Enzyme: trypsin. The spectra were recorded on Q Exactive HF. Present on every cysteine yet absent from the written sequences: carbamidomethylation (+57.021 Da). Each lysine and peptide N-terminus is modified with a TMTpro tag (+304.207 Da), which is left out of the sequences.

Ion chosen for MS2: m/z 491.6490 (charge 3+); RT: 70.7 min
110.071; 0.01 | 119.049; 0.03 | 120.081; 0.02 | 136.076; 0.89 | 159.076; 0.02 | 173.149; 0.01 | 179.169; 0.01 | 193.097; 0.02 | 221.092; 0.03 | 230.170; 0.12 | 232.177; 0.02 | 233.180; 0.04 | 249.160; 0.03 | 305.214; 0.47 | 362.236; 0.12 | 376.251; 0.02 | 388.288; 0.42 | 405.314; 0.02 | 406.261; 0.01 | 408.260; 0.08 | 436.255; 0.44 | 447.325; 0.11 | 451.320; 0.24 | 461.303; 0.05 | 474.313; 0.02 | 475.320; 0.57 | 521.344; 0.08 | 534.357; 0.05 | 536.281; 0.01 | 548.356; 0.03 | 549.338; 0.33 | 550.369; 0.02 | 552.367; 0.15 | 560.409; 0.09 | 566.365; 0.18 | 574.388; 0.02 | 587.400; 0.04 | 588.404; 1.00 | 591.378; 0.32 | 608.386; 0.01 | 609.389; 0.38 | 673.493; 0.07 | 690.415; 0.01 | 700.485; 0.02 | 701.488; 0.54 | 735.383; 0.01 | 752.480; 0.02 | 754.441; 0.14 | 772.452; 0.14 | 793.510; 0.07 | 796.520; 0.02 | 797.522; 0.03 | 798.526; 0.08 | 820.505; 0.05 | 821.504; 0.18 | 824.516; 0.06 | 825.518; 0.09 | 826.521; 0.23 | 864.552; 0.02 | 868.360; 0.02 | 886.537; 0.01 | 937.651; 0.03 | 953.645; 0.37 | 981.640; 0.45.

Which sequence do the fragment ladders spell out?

The 3+ precursor at m/z 491.6490 corresponds to a neutral mass of 1471.925 Da.

y series, C-terminal end first, starting from the mass of water plus a proton (19.018):
y1 451.320: +432.302 = K(+304.21)
y2 552.367: +101.047 = T
y3 609.389: +57.022 = G
y4 772.452: +163.063 = Y
What remains between the final y ion and the whole peptide (MH+)? 700.48 = a stretch that the mass alone does not identify

b ions in order from the N-terminus, measured from a proton (1.007):
b1 362.236: +361.229 = G with the terminal +304.21
b2 475.320: +113.084 = L/I
b3 588.404: +113.084 = L/I
b4 701.488: +113.084 = L/I
b5 864.552: +163.064 = Y
Gap between the last b ion and the whole peptide (MH+, less water): 590.37 = a stretch that the mass alone does not identify

The match is GILLYGTK (calculated mass 1471.926 Da). Telling L from I takes more than these masses.

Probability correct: 99%
Labelled peaks: 136.076: imm. Y, 159.076: internal GT, 193.097: internal YG-CO, 221.092: internal YG, 305.214: cleaved tag, 362.236: b(1), 447.325: a(2), 451.320: y(1), 475.320: b(2), 534.357: y(2)-H2O, 552.367: y(2), 560.409: a(3), 588.404: b(3), 591.378: y(3)-H2O, 609.389: y(3), 673.493: a(4), 701.488: b(4), 754.441: y(4)-H2O, 772.452: y(4), 864.552: b(5)